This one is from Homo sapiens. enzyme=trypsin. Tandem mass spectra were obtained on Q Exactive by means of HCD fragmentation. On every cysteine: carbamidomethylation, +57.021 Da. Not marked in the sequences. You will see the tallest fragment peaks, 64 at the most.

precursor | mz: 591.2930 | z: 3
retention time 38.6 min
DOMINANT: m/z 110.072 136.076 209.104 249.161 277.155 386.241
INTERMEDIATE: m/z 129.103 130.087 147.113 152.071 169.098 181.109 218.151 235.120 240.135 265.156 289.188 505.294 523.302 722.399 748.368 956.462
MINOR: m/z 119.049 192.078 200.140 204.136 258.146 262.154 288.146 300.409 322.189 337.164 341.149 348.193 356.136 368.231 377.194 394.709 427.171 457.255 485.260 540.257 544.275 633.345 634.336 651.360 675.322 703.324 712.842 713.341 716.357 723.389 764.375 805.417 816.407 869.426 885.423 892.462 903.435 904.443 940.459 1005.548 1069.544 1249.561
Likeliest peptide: YLAHW[Dioxidation]LSM[Oxidation]AQHPAAK - 0.90
Mods: dioxidation on W5 and oxidation on M8
Molecular formula: C80H118N22O22S
Calculated mass: 1770.8512 Da
Explained intensity: 85%
Protein: Phosphoenolpyruvate carboxykinase, cytosolic [GTP] (PCK1, P35558)
Residues: 493-507
Order not shown by the fragments: Y1-L2, H4-W5
Interpreted peaks: 136.076 is Y immonium, 386.241 is y4, 249.161 is a2, 110.072 is H immonium, 209.104 is internal AH, 277.155 is b2, 147.113 is y1, 218.151 is y2, 129.103 is y1-H2O, 130.087 is y1-NH3, 722.399 is y7, 523.302 is y5, 240.135 is internal PAA, 181.109 is internal AH-CO, 289.188 is y3, 169.098 is internal PA, 748.368 is y13++, 235.120 is internal HP, 956.462 is y9, 892.462 is y9-CH4SO, 427.171 is internal AHW[Dioxidation], 703.324 is b5, 651.360 is y6, 540.257 is internal LAHW[Dioxidation], 322.189 is internal LAH, 816.407 is b6, 713.341 is y12++ isotope, 356.136 is internal HW[Dioxidation], 377.194 is internal HPAA, 262.154 is y5++, 712.842 is y12++, 634.336 is y6-NH3, 348.193 is b3, 200.140 is y2-H2O, 904.443 is b7 isotope, 716.357 is y13-CH4SO++, 1005.548 is y10-CH4SO, 869.426 is y8, 903.435 is b7, 1069.544 is y10, 1249.561 is b10, 337.164 is internal AQH, 368.231 is y4-H2O, 885.423 is b7-H2O